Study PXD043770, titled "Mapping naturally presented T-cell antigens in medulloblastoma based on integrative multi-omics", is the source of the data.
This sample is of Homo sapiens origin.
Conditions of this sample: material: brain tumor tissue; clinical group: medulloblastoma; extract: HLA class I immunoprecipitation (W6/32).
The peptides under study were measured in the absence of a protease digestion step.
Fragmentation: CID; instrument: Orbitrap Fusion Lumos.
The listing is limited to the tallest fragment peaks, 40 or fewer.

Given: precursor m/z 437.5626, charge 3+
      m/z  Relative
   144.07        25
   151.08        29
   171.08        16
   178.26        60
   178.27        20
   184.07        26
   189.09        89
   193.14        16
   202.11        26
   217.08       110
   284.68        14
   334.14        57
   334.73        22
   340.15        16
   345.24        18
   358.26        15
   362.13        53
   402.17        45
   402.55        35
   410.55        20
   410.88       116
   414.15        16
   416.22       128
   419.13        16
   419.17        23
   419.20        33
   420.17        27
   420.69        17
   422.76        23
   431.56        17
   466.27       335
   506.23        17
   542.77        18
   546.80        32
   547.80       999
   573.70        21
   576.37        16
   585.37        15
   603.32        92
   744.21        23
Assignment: DTYSWLLKER (strong)
Modified residues: none | Calculated monoisotopic mass: 1309.6667 Da | Intensity explained: 60% | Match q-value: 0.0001 | Source protein: Interferon-induced GTP-binding protein Mx1 (MX1, P20591) | Taxon: Homo sapiens | Observed mass: 1309.666 Da
Peak identities: 189.09: a2 | 217.08: b2 | 362.13: b3-H2O | 422.76: y6++ | 431.56: precursor-H2O+++ | 466.27: y7++ | 547.80: y8++